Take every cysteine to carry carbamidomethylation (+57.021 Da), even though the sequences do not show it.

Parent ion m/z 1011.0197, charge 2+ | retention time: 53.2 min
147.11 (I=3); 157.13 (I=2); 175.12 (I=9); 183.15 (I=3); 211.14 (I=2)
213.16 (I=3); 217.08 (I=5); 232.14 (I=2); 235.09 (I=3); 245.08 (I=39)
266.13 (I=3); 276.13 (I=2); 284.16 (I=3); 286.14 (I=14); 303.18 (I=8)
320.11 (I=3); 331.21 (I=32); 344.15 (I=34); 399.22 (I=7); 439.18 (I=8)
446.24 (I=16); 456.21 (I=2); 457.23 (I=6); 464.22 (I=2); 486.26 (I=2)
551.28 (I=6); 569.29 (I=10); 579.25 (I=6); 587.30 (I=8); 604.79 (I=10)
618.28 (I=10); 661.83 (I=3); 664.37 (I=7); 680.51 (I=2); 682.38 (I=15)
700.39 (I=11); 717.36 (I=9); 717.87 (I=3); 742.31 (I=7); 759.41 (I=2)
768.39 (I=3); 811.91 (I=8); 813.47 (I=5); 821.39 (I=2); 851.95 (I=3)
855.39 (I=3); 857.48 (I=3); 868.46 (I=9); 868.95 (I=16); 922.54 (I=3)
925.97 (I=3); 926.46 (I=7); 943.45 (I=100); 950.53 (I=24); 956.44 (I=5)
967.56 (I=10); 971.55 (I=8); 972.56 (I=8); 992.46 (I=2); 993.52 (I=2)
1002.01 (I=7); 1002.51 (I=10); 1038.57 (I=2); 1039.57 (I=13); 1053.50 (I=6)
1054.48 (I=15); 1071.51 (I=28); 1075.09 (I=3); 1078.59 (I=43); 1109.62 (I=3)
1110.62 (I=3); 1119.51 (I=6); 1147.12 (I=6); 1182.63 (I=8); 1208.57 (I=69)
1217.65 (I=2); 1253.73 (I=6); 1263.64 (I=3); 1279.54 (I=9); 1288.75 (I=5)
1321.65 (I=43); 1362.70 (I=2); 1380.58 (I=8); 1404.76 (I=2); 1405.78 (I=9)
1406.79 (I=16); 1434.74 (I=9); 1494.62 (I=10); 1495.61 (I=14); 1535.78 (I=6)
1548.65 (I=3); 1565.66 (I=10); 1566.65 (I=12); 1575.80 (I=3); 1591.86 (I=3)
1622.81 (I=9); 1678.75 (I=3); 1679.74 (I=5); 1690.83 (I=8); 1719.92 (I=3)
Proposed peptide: GIDLSTILHQPEVGDDVGR
Confidence: 99%
Could also be: none close
Modifications: none; Monoisotopic mass: 2020.0225 Da; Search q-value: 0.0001; Protein: Ferredoxin-dependent glutamate synthase 1 (gltB, P55037); Position in protein: 1229-1247; Precursor neutral mass: 2020.025 Da; Order taken from the database: G1-I2, P11-E12, G14-D15
Annotated peaks: y1 175.12, y2 232.14, int(HQ) 266.13, b3 286.14, y3 331.21, b4 399.22, y4 446.24, b5 486.26, b6-H2O 569.29, b6 587.30, y11++ 604.79, y6 618.28, b7-H2O 682.38, b7 700.39, y7 717.36, y13++ 717.87, y14++ 768.39, y15++ 811.91, b8 813.47, y16++ 868.46, y16++ iso1 868.95, a9 922.54, y17++ 925.97, y9 943.45, b9 950.53, p-H2O++ 1002.01, p-NH3++ 1002.51, y10-H2O 1053.50, y10-NH3 1054.48, y10 1071.51, b10 1078.59, y11 1208.57, y12 1321.65, y13 1434.74, y14 1535.78, b15 1575.80, y15 1622.81, b16 1690.83

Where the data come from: The sample under study is from Synechocystis sp. PCC 6803 substr. GT-I. Experimental condition: strain: PCC 6803 substrain GT-I; material: cells; medium: BG-11; setting: turbidostat photobioreactor, artificial day-night light regime, 7% CO2. Digestion of the proteins employed trypsin. Which instrument and fragmentation? Q Exactive HF and HCD.